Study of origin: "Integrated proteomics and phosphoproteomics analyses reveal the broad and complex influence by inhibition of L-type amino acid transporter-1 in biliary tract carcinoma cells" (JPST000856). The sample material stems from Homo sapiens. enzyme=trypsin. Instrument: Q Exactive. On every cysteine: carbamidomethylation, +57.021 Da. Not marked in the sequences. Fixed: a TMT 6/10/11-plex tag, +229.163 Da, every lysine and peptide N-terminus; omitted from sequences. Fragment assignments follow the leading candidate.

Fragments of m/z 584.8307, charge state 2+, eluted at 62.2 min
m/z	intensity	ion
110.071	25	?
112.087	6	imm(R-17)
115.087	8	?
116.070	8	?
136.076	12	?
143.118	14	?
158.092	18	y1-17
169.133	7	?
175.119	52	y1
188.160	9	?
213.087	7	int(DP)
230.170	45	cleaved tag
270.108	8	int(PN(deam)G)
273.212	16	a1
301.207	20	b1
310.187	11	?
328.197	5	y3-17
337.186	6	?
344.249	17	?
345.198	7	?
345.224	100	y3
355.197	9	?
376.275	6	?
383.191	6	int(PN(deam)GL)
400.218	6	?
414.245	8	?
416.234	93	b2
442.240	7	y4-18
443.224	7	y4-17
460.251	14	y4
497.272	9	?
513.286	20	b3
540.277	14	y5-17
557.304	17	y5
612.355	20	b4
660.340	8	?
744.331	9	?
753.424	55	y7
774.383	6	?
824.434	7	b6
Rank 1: ADPVPN(deam)GLR
Match confidence: 99%
Modified residues: deamidation on N6
Elemental formula: C48[13C]4H86N13[15N]O16
Calculated monoisotopic mass: 1167.6451 Da
Precursor error: +1.5 ppm
Intensity explained: 75%
Bonds covered: 7 of 8
Protein match: Sodium-dependent phosphate transporter 1 (SLC20A1, Q8WUM9)
Organism: Homo sapiens
Precursor neutral mass: 1167.647 Da